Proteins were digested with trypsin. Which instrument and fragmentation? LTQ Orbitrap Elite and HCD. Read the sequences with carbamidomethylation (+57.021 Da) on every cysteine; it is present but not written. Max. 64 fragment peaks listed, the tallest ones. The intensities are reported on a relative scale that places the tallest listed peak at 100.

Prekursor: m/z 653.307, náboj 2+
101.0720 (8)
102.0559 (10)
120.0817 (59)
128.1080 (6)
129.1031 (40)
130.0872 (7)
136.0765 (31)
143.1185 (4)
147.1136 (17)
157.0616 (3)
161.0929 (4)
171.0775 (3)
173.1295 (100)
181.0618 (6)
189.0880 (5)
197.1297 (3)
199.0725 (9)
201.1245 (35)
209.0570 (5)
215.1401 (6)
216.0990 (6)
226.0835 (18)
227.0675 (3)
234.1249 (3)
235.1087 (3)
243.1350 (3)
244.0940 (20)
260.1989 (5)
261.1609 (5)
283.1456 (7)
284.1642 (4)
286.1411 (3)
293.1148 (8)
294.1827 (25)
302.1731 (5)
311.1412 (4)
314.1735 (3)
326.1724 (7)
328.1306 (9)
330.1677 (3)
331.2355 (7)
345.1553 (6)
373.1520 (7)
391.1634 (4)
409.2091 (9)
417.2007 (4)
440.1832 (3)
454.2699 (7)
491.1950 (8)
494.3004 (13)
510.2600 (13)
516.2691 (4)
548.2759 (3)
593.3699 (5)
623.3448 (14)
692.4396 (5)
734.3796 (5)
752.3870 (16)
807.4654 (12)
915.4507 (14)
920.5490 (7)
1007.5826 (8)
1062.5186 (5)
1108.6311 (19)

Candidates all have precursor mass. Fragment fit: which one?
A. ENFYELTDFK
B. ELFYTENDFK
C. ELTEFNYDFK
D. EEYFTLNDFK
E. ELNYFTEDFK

A, i.e. ENFYELTDFK. Compare the matched b and y ions: 10 for A, 4 for B, 5 for C, 3 for D and 4 for E.

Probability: 99%
Annotated peaks: [(120.0817, "imm. F"), (129.1031, "y1-18"), (136.0765, "imm. Y"), (294.1827, "y2"), (244.0940, "b2"), (226.0835, "b2-18"), (147.1136, "y1"), (752.3870, "y6"), (623.3448, "y5"), (915.4507, "y7"), (510.2600, "y4"), (102.0559, "a1"), (409.2091, "y3"), (293.1148, "int YE"), (373.1520, "b3-18"), (283.1456, "int FY-28"), (130.0872, "y1-17"), (216.0990, "a2"), (215.1401, "int LT"), (734.3796, "y6-18"), (1062.5186, "y8"), (311.1412, "int FY"), (391.1634, "b3"), (330.1677, "int LTD"), (227.0675, "b2-17"), (440.1832, "int FYE"), (197.1297, "int LT-18"), (243.1350, "int EL")]